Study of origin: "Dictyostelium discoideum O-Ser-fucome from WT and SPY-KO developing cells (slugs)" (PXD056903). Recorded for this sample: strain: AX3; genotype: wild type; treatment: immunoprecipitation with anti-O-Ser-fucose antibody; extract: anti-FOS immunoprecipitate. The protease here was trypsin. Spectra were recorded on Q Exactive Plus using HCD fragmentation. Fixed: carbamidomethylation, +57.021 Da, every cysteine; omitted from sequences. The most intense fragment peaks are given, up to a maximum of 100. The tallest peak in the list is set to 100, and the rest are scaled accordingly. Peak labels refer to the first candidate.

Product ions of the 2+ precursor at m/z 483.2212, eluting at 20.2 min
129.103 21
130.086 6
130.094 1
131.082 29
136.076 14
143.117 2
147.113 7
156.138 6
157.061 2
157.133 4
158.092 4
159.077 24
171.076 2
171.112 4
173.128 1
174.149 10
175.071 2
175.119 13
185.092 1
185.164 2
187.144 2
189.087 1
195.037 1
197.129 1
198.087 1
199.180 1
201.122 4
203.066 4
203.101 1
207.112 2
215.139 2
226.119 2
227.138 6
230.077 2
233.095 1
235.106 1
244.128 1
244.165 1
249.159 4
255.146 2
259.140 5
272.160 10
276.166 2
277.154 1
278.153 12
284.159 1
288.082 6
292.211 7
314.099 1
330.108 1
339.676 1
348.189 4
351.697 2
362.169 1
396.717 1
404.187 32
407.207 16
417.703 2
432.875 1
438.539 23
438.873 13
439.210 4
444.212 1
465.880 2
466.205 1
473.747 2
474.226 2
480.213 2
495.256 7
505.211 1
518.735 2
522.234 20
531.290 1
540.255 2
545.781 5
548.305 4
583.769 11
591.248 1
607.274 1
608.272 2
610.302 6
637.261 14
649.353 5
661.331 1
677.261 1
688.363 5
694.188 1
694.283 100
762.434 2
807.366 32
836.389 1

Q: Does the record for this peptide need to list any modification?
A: No, there is none to report.

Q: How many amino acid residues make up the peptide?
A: Number of residues: 9.

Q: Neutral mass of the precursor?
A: A neutral mass of 964.428 Da follows from (m/z − 1.00728) × 2.

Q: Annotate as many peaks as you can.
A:
y1 +R	175.12
y2 +T	276.17
y3 +M	407.21
y4 +D	522.23
y5 +D	637.26
y6 +G	694.28
y7 +I	807.37
y7++	404.19
b2 +SA	159.08
b3 +I	272.16
b5 +GD	444.21
y1-NH3	158.09
y2-NH3	259.14
y4-NH3	505.21
y6-NH3	677.26
a2	131.08
a3	244.17
int(IG-CO)	143.12
int(IG)	171.11
int(MT)	233.10
int(GDD)	288.08

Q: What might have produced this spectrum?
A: SAIGDDMTR
Confidence: near certain, 99%

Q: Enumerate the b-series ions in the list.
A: b2, b3 and b5.

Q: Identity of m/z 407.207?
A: What appears at m/z 407.207 is y3, namely the last 3 residues (MTR), charge 1+.

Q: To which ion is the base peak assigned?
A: m/z 694.283 corresponds to y6, i.e. the last 6 residues (GDDMTR), charge 1+.

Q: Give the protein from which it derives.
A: V-type proton ATPase subunit B (vatB, Q76NU1), residues 381 to 389.